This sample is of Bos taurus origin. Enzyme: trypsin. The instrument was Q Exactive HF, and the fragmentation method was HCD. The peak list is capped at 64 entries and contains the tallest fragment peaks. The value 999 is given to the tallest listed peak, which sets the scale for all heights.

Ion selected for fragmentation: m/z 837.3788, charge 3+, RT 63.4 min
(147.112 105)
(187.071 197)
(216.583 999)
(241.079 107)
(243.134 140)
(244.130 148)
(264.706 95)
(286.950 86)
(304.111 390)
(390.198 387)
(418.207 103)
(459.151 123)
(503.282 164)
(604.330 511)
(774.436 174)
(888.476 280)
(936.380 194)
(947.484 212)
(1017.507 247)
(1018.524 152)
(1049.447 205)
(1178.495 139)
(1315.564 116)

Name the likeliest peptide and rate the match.
KDPMDDSFLEGEEENGLTLNEK [very high]

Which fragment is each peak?
y(1) (147.112); internal EG (187.071); internal LE (243.134); b(2) (244.130); y(3) (390.198); internal DPMD (459.151); y(4) (503.282); y(5) (604.330); y(7) (774.436); y(8) (888.476); b(8) (936.380); y(9) (1017.507); b(9) (1049.447); b(10) (1178.495)

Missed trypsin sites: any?
Missed after K1; count 1.